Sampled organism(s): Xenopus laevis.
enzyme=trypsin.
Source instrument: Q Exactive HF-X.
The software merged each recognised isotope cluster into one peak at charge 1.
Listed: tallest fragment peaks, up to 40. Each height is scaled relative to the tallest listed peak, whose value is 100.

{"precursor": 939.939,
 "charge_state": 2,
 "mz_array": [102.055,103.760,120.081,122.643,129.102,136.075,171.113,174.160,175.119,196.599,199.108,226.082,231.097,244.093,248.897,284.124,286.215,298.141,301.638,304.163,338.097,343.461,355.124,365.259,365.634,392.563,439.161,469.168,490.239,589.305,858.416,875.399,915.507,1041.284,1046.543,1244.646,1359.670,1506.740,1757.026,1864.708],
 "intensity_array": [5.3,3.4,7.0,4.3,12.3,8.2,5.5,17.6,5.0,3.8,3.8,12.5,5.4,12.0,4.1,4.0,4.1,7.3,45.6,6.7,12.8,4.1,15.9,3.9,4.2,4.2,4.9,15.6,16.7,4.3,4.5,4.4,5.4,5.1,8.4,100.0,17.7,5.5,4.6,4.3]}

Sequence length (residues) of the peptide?
15 residues in total.

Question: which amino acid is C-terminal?
Arginine, i.e. R.

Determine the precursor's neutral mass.
It is 1877.863 Da, since (m/z − 1.00728) × 2 gives that value.

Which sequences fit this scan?
ENEFDPTMNVLVWER
Match confidence: secure

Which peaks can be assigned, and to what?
{"102.06": "a1", "120.08": "immonium F", "171.11": "internal PT-CO", "175.12": "y1", "199.11": "internal PT", "226.08": "b2-H2O", "244.09": "b2", "304.16": "y2", "355.12": "b3-H2O", "490.24": "y3", "589.31": "y4", "915.51": "y7", "1046.54": "y8", "1244.65": "y10", "1359.67": "y11", "1506.74": "y12"}

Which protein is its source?
Uncharacterized protein LOC108701721 (LOC108701721, A0A1L8EZ10), residues 67 to 81 (other genes whose proteins hold it: 1).